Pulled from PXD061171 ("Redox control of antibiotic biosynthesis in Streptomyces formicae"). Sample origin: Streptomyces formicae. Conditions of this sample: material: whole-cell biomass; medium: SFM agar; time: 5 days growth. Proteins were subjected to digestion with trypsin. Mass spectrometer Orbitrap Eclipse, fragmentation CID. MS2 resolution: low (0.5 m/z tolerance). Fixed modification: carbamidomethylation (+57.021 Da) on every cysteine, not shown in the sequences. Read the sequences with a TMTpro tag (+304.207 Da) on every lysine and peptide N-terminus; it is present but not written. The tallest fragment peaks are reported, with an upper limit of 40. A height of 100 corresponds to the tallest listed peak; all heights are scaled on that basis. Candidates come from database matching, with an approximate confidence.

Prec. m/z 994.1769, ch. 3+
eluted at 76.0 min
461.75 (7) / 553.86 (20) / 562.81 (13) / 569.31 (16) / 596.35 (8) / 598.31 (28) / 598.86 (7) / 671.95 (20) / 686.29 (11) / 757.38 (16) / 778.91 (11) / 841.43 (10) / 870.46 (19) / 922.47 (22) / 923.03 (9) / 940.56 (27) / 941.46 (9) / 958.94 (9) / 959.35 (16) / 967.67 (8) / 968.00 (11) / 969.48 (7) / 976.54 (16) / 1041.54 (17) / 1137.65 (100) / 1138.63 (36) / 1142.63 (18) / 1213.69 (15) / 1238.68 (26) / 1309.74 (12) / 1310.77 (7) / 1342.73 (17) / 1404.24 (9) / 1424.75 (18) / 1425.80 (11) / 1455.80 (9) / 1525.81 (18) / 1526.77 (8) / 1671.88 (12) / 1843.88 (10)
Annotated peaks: {"y(11)+": 1137.65, "y(11)+ isotope": 1138.63, "b(7)+": 940.56, "y(12)+": 1238.68, "b(16)++ or b(7)-H2O+": 922.47, "b(11)++": 671.95, "y(8)+": 870.46, "y(15)+": 1525.81, "b(9)+ or y(23)++": 1142.63, "y(14)+": 1424.75, "b(11)+": 1342.73, "b(8)+": 1041.54, "y(7)+": 757.38, "y(11)++": 569.31, "b(10)+": 1213.69, "y(13)+": 1309.74, "b(14)+": 1671.88, "b(13)++": 778.91, "y(6)+": 686.29, "y(14)+ isotope": 1425.80, "b(6)+": 841.43, "b(16)+": 1843.88, "b(12)+": 1455.80, "b(7)+ isotope": 941.46, "y(15)+ isotope": 1526.77, "b(3)+": 596.35, "y(9)+": 969.48, "y(13)+ isotope": 1310.77}
Top candidate: GYATGSVTTAELTDATPAVLASHATDR (confidence 0.99)
Elemental formula: C121[13C]7H207N33[15N]2O46; Mass error: -0.7 ppm; Intensity explained: 77%; Backbone bonds with an ion: 15 of 26; Protein: Alkaline phosphatase (KY5_4199c, A0A291QCJ4); Residues: 148-174; Observed mass: 2979.509 Da; Residues the ladder does not order: G1-A3, T4-S6, T9-A10, P17-A18, S22-R27